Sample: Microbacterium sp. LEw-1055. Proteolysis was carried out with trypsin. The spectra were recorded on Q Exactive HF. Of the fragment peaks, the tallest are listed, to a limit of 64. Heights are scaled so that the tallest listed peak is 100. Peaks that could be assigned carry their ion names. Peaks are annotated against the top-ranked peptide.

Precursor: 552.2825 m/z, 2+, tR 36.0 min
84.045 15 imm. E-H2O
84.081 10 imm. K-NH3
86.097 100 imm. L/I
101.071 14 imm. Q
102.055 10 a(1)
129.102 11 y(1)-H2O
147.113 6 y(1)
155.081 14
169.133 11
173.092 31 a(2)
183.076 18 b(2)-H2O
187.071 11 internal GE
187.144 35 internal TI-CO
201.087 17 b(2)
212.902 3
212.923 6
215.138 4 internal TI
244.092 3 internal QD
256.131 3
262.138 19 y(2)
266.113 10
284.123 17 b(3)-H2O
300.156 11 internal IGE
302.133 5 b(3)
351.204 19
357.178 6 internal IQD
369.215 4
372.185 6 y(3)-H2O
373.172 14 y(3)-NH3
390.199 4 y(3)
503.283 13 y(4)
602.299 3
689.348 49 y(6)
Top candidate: EATIGEIQDK - very strong
PTMs: none
Molecular formula: C46H78N12O19
Theoretical neutral mass: 1102.5506 Da
Mass error: -0.2 ppm
Intensity explained: 85%
Backbone bonds with an ion: 7 of 9
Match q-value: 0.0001
Measured neutral mass: 1102.550 Da
Residues whose order the peaks leave open: E1-A2, G5-E6